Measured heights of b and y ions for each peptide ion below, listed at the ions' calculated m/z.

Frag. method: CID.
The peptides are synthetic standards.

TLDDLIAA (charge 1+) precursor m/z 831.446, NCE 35
330.166 | 3 (b3)
445.193 | 6 (b4)
502.287 | 2 (y5)
558.277 | 27 (b5)
617.314 | 3 (y6)
671.361 | 100 (b6)
742.398 | 69 (b7)

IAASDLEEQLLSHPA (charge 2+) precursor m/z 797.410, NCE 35
256.166 | 4 (b3)
324.167 | 23 (y3)
343.198 | 3 (b4)
411.199 | 72 (y4)
458.225 | 12 (b5)
524.283 | 92 (y5)
568.801 | 2 (y10^2)
571.309 | 12 (b6)
626.314 | 3 (y11^2)
637.367 | 44 (y6)
669.830 | 4 (y12^2)
700.351 | 23 (b7)
704.359 | 26 (b13^2)
705.349 | 17 (y13^2)
740.868 | 8 (y14^2)
752.886 | 28 (b14^2)
765.425 | 48 (y7)
829.394 | 12 (b8)
894.468 | 57 (y8)
957.452 | 37 (b9)
1023.511 | 59 (y9)
1070.536 | 100 (b10)
1136.595 | 28 (y10)
1183.620 | 91 (b11)
1251.622 | 19 (y11)
1270.652 | 22 (b12)
1338.654 | 16 (y12)
1407.711 | 75 (b13)
1409.691 | 13 (y13)

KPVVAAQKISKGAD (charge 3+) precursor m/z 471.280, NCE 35
226.155 | 1 (b2)
295.661 | 3 (y6^2)
359.708 | 3 (y7^2)
390.198 | 3 (y4)
423.738 | 2 (y8^2)
424.292 | 2 (b4)
459.256 | 4 (y9^2)
477.230 | 5 (y5)
494.775 | 2 (y10^2)
495.329 | 3 (b5)
511.821 | 2 (b10^2)
544.309 | 7 (y11^2)
566.366 | 4 (b6)
575.869 | 6 (b11^2)
590.314 | 14 (y6)
593.843 | 9 (y12^2)
604.380 | 1 (b12^2)
639.898 | 3 (b13^2)
642.370 | 100 (y13^2)
694.425 | 5 (b7)
718.409 | 3 (y7)